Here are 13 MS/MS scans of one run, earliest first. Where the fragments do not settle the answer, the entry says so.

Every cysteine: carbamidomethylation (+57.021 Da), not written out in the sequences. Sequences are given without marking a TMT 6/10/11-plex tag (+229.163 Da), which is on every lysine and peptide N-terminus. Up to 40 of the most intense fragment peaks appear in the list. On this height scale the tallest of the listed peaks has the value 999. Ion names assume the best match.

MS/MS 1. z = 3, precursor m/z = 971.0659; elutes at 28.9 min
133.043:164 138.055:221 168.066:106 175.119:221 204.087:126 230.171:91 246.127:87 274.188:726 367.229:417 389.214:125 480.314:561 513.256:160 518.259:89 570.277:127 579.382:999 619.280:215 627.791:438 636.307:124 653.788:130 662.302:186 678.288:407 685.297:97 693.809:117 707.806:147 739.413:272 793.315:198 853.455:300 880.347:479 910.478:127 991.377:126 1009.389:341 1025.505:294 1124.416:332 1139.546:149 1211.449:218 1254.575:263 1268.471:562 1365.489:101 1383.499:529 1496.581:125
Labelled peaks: 133.043 (C(cam) immonium) | 175.119 (y1+) | 230.171 (whole tag) | 274.188 (y2+) | 367.229 (b1+) | 389.214 (y3+) | 480.314 (b2+) | 513.256 (b7++) | 518.259 (y4+) | 570.277 (b8++) | 579.382 (b3+) | 619.280 (b9-NH3++) | 627.791 (b9++) | 678.288 (y5+) | 707.806 (b10++) | 739.413 (b4+) | 793.315 (y6+) | 853.455 (b5+) | 880.347 (y7+) | 910.478 (b6+) | 991.377 (y8-H2O+) | 1009.389 (y8+) | 1025.505 (b7+) | 1124.416 (y9+) | 1139.546 (b8+) | 1211.449 (y10+) | 1254.575 (b9+) | 1268.471 (y11+) | 1365.489 (y12-H2O+) | 1383.499 (y12+) | 1496.581 (y13+)
Best hit: HLVCNGDNDCLDGSDESDCEDVR picked at isotope +1, probability 0.99
PTMs: only the fixed ones
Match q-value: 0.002

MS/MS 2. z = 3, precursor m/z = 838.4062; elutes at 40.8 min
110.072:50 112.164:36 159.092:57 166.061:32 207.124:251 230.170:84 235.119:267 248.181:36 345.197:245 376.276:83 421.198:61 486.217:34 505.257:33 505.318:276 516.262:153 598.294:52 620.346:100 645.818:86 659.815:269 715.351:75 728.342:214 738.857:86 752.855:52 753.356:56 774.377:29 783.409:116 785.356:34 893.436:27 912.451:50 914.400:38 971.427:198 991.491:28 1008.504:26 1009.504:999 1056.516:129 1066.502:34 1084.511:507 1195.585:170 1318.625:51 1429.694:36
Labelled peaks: 110.072 (H immonium) | 159.092 (W immonium) | 207.124 (int(PH-CO)) | 230.170 (whole tag) | 235.119 (int(PH)) | 345.197 (b1+) | 376.276 (y1+) | 421.198 (int(PHW)) | 505.257 (y6++) | 505.318 (y2+) | 516.262 (b3+) | 598.294 (y7++) | 620.346 (y3+) | 659.815 (b11++) | 715.351 (y9++) | 728.342 (b5+) | 752.855 (b12++) | 753.356 (b12++ 13C) | 783.409 (y4+) | 785.356 (b6+) | 893.436 (y13++) | 912.451 (y5+) | 914.400 (b7+) | 971.427 (b8+) | 991.491 (y6-H2O+) | 1009.504 (y6+) | 1056.516 (a9+) | 1066.502 (b9-H2O+) | 1084.511 (b9+) | 1195.585 (y7+) | 1318.625 (b11+) | 1429.694 (y9+)
Best hit: N[Deamidated]GNPN[Deamidated]GEGLPHWPEYDEK, probability 0.98
PTMs: deamidation on N1 and deamidation on N5
Mass error: +2.2 ppm
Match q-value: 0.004

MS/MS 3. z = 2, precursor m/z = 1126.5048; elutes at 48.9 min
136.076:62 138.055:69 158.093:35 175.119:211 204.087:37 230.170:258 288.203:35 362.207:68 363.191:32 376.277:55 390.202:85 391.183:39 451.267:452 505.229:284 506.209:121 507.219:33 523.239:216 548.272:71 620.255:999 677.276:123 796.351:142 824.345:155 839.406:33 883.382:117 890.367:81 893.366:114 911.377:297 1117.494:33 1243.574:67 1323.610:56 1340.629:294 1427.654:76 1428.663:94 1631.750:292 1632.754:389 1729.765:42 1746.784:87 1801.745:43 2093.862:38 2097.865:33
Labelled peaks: 136.076 (Y immonium) | 158.093 (y1-NH3+) | 175.119 (y1+) | 230.170 (whole tag) | 288.203 (y2+) | 362.207 (a1+) | 390.202 (b1+) | 451.267 (y3+) | 505.229 (b2+) | 620.255 (b3+) | 677.276 (b4+) | 796.351 (a5+) | 824.345 (b5+) | 839.406 (y6+) | 883.382 (a6+) | 893.366 (b6-H2O+) | 911.377 (b6+) | 1117.494 (prec-NH3++) | 1243.574 (y10+) | 1323.610 (y11-NH3+) | 1340.629 (y11+) | 1427.654 (y12+) | 1428.663 (y12+ 13C) | 1631.750 (y14+) | 1632.754 (y14+ 13C) | 1729.765 (y15-NH3+) | 1746.784 (y15+)
Best hit: CDN[Deamidated]GFSPPSGYSWDYLR picked at isotope +1, probability 0.90
PTMs: deamidation on N3

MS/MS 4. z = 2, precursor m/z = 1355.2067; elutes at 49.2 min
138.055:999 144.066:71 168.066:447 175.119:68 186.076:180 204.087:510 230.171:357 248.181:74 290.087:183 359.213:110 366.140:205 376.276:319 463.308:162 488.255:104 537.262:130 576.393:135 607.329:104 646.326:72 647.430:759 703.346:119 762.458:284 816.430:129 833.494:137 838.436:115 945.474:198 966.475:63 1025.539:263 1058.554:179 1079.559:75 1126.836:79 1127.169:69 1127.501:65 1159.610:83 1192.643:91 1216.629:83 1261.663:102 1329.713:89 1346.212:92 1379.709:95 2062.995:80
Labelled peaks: 230.171 (whole tag) | 359.213 (b1+) | 376.276 (y1+) | 463.308 (y2+) | 488.255 (b2+) | 576.393 (y3+) | 646.326 (b4+) | 647.430 (y4+) | 703.346 (b5+) | 762.458 (y5+) | 816.430 (b6+) | 833.494 (y6+) | 945.474 (b7+) | 1058.554 (b8+) | 1159.610 (b9+) | 1216.629 (b10+) | 1329.713 (b11+) | 1379.709 (y11+)
Best hit: EEGTGIELTGIGSCEIAN[Deamidated]ALSK picked at isotope +1, probability 0.90
PTMs: deamidation on N18

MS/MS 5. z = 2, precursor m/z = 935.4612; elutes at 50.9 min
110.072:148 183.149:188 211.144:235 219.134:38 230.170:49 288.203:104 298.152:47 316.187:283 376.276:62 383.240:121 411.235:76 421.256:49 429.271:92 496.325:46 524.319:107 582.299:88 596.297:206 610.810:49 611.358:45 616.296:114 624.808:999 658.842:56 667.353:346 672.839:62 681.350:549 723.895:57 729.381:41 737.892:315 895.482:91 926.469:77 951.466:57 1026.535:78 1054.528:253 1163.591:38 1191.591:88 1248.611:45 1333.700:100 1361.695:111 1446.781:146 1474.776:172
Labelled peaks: 230.170 (whole tag) | 288.203 (y2+) | 926.469 (prec-H2O++)
Best hit: DSLLQ[Deamidated]DGEFTMDLR, probability 0.40

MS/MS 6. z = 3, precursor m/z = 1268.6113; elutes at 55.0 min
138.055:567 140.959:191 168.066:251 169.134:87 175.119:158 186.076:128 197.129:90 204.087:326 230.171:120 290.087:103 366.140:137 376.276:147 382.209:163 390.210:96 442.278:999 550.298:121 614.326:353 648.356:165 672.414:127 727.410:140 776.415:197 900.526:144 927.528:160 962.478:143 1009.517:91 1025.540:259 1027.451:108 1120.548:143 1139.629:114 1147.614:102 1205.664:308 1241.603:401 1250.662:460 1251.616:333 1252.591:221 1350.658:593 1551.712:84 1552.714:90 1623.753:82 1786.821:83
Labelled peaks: 175.119 (y1+) | 230.171 (whole tag) | 442.278 (y4+) | 614.326 (y6+) | 648.356 (b4+) | 727.410 (y7+) | 776.415 (b5+) | 927.528 (y9+) | 962.478 (b7+) | 1120.548 (b9+) | 1147.614 (y11+) | 1350.658 (b11+) | 1551.712 (y14+) | 1552.714 (y14+ 13C)
Best hit: DGFVQGEGTMVPVGQ[Deamidated]SVVYACDEGYSLIGDPVAR picked at isotope +1, probability 0.75; or DGFVQGEGTMVPVGQSVVYACDEGYSLIGDPVAR picked at isotope +2, probability 0.15

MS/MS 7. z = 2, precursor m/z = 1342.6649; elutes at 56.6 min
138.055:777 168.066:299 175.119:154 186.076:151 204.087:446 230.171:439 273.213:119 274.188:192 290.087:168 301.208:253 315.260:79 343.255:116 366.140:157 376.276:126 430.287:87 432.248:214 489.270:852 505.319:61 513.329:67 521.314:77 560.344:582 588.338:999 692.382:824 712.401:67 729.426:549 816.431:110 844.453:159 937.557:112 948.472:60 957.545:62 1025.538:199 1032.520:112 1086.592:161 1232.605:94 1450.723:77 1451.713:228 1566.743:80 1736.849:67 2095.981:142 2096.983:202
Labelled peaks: 175.119 (y1+) | 230.171 (whole tag) | 273.213 (a1+) | 274.188 (y2+) | 301.208 (b1+) | 432.248 (b2+) | 489.270 (b3+) | 560.344 (a4+) | 588.338 (b4+) | 712.401 (y6-NH3+) | 729.426 (y6+) | 816.431 (b6+) | 844.453 (y7+) | 957.545 (y8+) | 1232.605 (b10+) | 1451.713 (y12+) | 1566.743 (y13+) | 1736.849 (y15+) | 2095.981 (y18+) | 2096.983 (y18+ 13C)
Best hit: AMGVPMMGLDYSDEIN[Deamidated]QVVEVR picked at isotope +1, probability 0.90
PTMs: deamidation on N16

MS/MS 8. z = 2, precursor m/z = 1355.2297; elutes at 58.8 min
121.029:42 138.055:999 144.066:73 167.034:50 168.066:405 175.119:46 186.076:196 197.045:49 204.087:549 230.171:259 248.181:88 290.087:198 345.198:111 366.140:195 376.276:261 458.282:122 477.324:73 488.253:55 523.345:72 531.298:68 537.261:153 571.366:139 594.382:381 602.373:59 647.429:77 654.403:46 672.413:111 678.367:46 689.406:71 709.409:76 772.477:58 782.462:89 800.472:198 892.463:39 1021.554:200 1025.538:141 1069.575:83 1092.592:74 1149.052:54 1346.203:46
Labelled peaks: 230.171 (whole tag) | 345.198 (b1+) | 376.276 (y1+) | 458.282 (b2+) | 523.345 (y2+) | 571.366 (b3+) | 594.382 (y3+) | 654.403 (b4-H2O+) | 672.413 (b4+) | 709.409 (y4+) | 772.477 (a5+) | 782.462 (b5-H2O+) | 800.472 (b5+) | 1021.554 (y7+) | 1069.575 (b8+) | 1092.592 (y8+) | 1346.203 (prec-NH3++)
Best hit: DLLTQPGDWTLFAPTNDAFK picked at isotope +1, probability 0.99
PTMs: only the fixed ones
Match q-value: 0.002

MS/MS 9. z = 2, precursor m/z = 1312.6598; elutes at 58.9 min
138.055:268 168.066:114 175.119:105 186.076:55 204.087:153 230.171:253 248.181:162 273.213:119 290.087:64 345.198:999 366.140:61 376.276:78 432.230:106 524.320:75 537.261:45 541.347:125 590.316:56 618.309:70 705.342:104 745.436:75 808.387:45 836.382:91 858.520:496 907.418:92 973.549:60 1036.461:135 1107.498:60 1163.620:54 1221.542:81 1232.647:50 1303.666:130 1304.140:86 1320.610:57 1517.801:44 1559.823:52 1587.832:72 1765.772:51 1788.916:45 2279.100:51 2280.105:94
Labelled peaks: 175.119 (y1+) | 230.171 (whole tag) | 345.198 (b1+) | 432.230 (b2+) | 524.320 (y5-NH3+) | 541.347 (y5+) | 590.316 (a3+) | 618.309 (b3+) | 705.342 (b4+) | 745.436 (y7+) | 808.387 (a5+) | 836.382 (b5+) | 858.520 (y8+) | 907.418 (b6+) | 973.549 (y9+) | 1036.461 (b7+) | 1107.498 (b8+) | 1221.542 (b9+) | 1232.647 (y11+) | 1320.610 (b10+) | 1587.832 (y15+) | 1765.772 (b14+) | 2279.100 (y21+) | 2280.105 (y21+ 13C)
Best hit: N[Deamidated]SWSMAEANVACVDLGFPLGVR picked at isotope +1, probability 0.90
PTMs: deamidation on N1

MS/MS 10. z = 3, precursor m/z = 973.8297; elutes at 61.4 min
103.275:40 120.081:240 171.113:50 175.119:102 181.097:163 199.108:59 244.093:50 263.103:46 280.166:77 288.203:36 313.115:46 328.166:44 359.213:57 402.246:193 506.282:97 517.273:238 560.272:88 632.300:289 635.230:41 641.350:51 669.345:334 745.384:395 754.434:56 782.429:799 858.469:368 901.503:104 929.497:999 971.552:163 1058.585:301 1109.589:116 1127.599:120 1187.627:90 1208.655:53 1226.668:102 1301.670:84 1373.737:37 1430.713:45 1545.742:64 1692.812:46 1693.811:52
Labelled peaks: 120.081 (F immonium) | 171.113 (int(PT-CO)) | 175.119 (y1+) | 181.097 (int(PT-H2O)) | 199.108 (int(PT)) | 244.093 (int(EN)) | 263.103 (int(FD)) | 288.203 (y2+) | 359.213 (b1+) | 402.246 (y3+) | 506.282 (b2+) | 517.273 (y4+) | 560.272 (int(PTVFD)) | 632.300 (y5+) | 641.350 (a3+) | 669.345 (b3+) | 745.384 (y6+) | 754.434 (a4+) | 782.429 (b4+) | 858.469 (y7+) | 901.503 (a5+) | 929.497 (b5+) | 971.552 (y8+) | 1058.585 (y9+) | 1109.589 (b7-H2O+) | 1127.599 (b7+) | 1187.627 (y10+) | 1208.655 (b8-H2O+) | 1226.668 (b8+) | 1301.670 (y11+) | 1373.737 (b9+) | 1430.713 (y12+) | 1545.742 (y13+) | 1692.812 (y14+) | 1693.811 (y14+ 13C)
Best hit: EFYLFPTVFDENESLLLDDNIR picked at isotope +1, probability 0.99
PTMs: only the fixed ones
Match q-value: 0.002

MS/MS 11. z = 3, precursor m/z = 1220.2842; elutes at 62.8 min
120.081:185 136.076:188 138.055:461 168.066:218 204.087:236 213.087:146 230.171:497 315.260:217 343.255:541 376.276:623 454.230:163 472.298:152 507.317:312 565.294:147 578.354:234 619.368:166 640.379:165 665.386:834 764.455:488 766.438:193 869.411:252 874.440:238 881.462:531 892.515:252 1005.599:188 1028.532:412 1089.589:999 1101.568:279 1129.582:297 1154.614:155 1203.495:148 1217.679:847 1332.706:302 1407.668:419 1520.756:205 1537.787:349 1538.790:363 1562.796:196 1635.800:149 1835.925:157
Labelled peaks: 120.081 (F immonium) | 136.076 (Y immonium) | 230.171 (whole tag) | 315.260 (a1+) | 343.255 (b1+) | 376.276 (y1+) | 472.298 (b2+) | 507.317 (y2+) | 578.354 (y3+) | 619.368 (b3+) | 665.386 (y4+) | 764.455 (y5+) | 766.438 (b4+) | 881.462 (b5+) | 892.515 (y6+) | 1005.599 (y7+) | 1028.532 (b6+) | 1129.582 (b7+) | 1407.668 (b9+) | 1520.756 (b10+)
Best hit: LEFFDFTYDLNLCGLTEDP[Oxidation]DLQVSAMK picked at isotope +3, probability 0.90
PTMs: oxidation on P19

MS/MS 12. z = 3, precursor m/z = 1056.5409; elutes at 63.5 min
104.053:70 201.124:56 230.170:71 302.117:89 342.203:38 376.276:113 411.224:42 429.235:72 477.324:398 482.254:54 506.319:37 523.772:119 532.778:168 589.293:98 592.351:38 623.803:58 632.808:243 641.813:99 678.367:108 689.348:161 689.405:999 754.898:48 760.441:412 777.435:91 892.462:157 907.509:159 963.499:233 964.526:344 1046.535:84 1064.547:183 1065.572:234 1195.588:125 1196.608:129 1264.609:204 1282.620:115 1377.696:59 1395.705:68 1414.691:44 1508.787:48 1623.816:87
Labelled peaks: 104.053 (M immonium) | 201.124 (int(SI)) | 230.170 (whole tag) | 342.203 (int(ILD)) | 376.276 (y1+) | 429.235 (int(SILD)) | 477.324 (y2+) | 506.319 (b2+) | 592.351 (y3+) | 678.367 (b4+) | 689.405 (y4+) | 760.441 (y5+) | 777.435 (b5+) | 892.462 (b6+) | 907.509 (y6+) | 963.499 (b7+) | 964.526 (y7+) | 1046.535 (b8-H2O+) | 1064.547 (b8+) | 1065.572 (y8+) | 1195.588 (b9+) | 1264.609 (b10-H2O+) | 1282.620 (b10+) | 1377.696 (b11-H2O+) | 1395.705 (b11+) | 1508.787 (b12+) | 1623.816 (b13+)
Best hit: YLGDVDATMSILDISM[Oxidation]MTGFAPDTK picked at isotope +1, probability 0.80; or YLGDVDATMSILDISMM[Oxidation]TGFAPDTK picked at isotope +1, probability 0.10

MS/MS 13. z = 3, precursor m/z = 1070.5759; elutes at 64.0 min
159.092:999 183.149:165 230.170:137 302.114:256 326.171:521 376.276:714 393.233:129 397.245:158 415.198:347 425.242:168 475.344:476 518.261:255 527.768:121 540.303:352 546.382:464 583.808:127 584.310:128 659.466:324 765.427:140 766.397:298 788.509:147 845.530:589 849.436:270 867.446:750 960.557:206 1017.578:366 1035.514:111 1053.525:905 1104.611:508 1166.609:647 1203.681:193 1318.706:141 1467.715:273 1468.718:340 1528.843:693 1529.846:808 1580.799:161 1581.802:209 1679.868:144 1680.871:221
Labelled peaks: 159.092 (W immonium) | 230.170 (whole tag) | 302.114 (int(WD)) | 326.171 (int(PLD)) | 376.276 (y1+) | 393.233 (b1+) | 415.198 (int(IWD)) | 425.242 (int(DLVP)) | 475.344 (y2+) | 540.303 (b2+) | 546.382 (y3+) | 659.466 (y4+) | 766.397 (b4+) | 788.509 (y5+) | 845.530 (y6+) | 849.436 (b5-H2O+) | 867.446 (b5+) | 960.557 (y7+) | 1017.578 (y8+) | 1035.514 (b6-H2O+) | 1053.525 (b6+) | 1104.611 (y9+) | 1166.609 (b7+) | 1203.681 (y10+) | 1318.706 (y11+) | 1467.715 (b9+) | 1468.718 (b9+ 13C) | 1528.843 (y13+) | 1529.846 (y13+ 13C) | 1580.799 (b10+) | 1581.802 (b10+ 13C) | 1679.868 (b11+) | 1680.871 (b11+ 13C)
Best hit: YFPETWIWDLVPLDVSGDGELAVK picked at isotope +2, probability 0.99
PTMs: only the fixed ones
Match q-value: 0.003

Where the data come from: The sample was obtained from Mus musculus. Plasma depleted of albumin, transferrin and IgG, TMT 10-plex labelled, peptides fractionated by HiRIEF (IPG 3-10), then LC-MS/MS on Q Exactive HF. Experimental condition: strain: NOD; fraction: HiRIEF fraction 02. The proteins underwent trypsin digestion. Measured on Q Exactive HF (HCD).